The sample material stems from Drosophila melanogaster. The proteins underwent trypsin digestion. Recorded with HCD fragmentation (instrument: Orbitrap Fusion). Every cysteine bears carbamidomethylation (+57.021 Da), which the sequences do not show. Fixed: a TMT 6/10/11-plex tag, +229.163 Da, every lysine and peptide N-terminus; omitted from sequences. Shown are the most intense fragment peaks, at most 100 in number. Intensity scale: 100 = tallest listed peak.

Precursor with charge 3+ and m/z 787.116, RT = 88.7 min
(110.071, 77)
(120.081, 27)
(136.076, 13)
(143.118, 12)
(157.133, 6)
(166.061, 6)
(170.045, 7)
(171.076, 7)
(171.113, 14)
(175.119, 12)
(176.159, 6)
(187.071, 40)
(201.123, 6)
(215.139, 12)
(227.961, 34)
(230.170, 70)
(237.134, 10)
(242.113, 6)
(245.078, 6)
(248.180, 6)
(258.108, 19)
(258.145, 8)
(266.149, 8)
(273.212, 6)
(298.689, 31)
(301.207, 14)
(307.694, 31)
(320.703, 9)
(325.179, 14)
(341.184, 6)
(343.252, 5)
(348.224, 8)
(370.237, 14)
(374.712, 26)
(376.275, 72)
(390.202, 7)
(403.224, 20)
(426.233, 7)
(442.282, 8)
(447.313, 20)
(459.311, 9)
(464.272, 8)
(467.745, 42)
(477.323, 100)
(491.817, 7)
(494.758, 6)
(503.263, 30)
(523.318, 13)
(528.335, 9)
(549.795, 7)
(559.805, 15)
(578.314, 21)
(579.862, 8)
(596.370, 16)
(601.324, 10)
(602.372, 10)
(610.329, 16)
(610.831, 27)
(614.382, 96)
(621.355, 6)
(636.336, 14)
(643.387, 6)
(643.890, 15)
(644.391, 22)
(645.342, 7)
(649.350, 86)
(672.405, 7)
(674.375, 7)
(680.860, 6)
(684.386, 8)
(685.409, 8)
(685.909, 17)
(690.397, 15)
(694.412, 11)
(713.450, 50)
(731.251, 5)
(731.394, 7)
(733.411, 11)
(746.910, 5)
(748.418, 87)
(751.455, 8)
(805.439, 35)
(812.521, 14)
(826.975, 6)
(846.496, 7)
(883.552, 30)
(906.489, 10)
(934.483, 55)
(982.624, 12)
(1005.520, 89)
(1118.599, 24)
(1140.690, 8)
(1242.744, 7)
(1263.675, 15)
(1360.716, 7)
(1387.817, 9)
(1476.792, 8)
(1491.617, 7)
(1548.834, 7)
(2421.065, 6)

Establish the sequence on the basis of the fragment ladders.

Charge 3+ and m/z 787.116 put the neutral mass of the precursor at 2358.326 Da.

y ladder, read from the C-terminal end, beginning with water plus a proton (19.018):
y1 376.275: +357.257 = K(+229.16)
y2 477.323: +101.048 = T
y3 614.382: +137.059 = H
y4 713.450: +99.068 = V
y5 812.521: +99.071 = V
y6 883.552: +71.031 = A
y7 982.624: +99.072 = V
y9 1140.690: +158.066 = maybe A + S, or G + T; order not shown
Taking the last y ion from MH+ leaves 1218.64 = residues not identified by this step

b series | from N-terminus | start H+ (1.007):
b1 301.207: +300.200 = A with the terminal +229.16
b2 464.272: +163.065 = Y
b3 578.314: +114.042 = N
b4 649.350: +71.036 = A
b5 748.418: +99.068 = V
b6 805.439: +57.021 = G
b7 934.483: +129.044 = E
b8 1005.520: +71.037 = A
b9 1118.599: +113.079 = L/I
b 1476.792: +358.193 = residues not identified by this step

Between the cleavages of b 1118.599 and y 1140.690, by the precursor mass: 101.05 = T

Combined: AYNAVGEALT<158.066>VAVVHTK. These steps give only the mass of each gap. Any L could be I.

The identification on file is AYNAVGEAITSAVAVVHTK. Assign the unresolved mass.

SA accounts for the 158.066 gap (calc. 158.069).
Its calculated mass is 2358.331 Da, and the precursor gives 2358.326.

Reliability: almost certain, 99%
What each peak is: 110.071 [immonium H], 136.076 [immonium Y], 143.118 [int(AV-CO)], 171.113 [int(AV)], 187.071 [int(GE)], 215.139 [int(IT)], 230.170 [tag ion], 237.134 [int(VH)], 258.108 [int(GEA)], 258.145 [int(SAV)], 273.212 [a1], 298.689 [y3-H2O 2+], 301.207 [b1], 307.694 [y3 2+], 348.224 [y4-H2O 2+], 376.275 [y1], 442.282 [y6 2+], 459.311 [y2-H2O], 464.272 [b2], 477.323 [y2], 491.817 [y7 2+], 578.314 [b3], 596.370 [y3-H2O], 614.382 [y3], 621.355 [a4], 649.350 [b4], 713.450 [y4], 731.394 [b5-NH3], 748.418 [b5], 805.439 [b6], 812.521 [y5], 883.552 [y6], 906.489 [a7], 934.483 [b7], 982.624 [y7], 1005.520 [b8], 1118.599 [b9], 1140.690 [y9], 1476.792 [b13]